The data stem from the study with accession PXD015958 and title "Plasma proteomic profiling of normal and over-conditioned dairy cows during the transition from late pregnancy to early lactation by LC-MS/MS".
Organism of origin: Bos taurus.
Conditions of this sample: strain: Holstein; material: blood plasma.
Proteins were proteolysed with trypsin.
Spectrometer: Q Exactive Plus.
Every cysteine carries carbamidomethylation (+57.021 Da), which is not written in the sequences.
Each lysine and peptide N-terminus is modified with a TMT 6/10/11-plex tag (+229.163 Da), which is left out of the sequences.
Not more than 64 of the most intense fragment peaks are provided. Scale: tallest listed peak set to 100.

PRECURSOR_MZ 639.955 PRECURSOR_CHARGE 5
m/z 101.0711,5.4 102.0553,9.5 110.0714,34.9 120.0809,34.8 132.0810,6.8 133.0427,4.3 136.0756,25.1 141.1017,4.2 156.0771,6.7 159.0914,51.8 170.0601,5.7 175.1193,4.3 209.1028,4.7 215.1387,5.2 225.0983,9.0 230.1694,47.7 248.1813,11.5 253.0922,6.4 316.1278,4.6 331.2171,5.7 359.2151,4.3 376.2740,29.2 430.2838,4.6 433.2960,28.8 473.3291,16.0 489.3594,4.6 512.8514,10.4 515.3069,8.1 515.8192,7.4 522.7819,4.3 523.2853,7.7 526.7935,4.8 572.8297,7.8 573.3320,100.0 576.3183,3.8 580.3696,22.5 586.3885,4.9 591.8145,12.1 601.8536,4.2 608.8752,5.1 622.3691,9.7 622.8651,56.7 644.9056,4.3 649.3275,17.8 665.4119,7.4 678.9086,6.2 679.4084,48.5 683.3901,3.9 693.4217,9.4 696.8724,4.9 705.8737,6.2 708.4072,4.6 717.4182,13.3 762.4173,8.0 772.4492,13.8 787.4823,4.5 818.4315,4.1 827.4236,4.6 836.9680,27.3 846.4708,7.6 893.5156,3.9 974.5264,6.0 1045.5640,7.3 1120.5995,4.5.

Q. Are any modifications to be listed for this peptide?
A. Yes, this peptide has deamidation on N14.

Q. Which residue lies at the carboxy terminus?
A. It is lysine (K).

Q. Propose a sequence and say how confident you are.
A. {"TVGGKEDVIWELLN[+0.9840]HAQEHFGK": "high, 98%"}

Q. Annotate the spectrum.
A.
376.2740,y1
433.2960,y2
580.3696,y3
717.4182,y4
359.2151,y4++
846.4708,y5
974.5264,y6
1045.5640,y7
523.2853,y7++
591.8145,y8++
649.3275,y9++
705.8737,y10++
762.4173,y11++
331.2171,b1
430.2838,b2
515.8192,b6++
573.3320,b7++
622.8651,b8++
679.4084,b9++
772.4492,b10++
836.9680,b11++
893.5156,b12++
696.8724,y10-H2O++
818.4315,y12-NH3++
209.1028,internal HA
225.0983,internal N[+0.9840]H-CO
253.0922,internal N[+0.9840]H
316.1278,internal WE
101.0711,imm. Q
102.0553,imm. E
110.0714,imm. H
120.0809,imm. F
159.0914,imm. W
230.1694,tag ion

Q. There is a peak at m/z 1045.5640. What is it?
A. That peak, m/z 1045.5640, is y7: the last 7 residues (AQEHFGK), charge 1+.

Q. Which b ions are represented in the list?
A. b1, b2, b6, b7, b8, b9, b10, b11 and b12.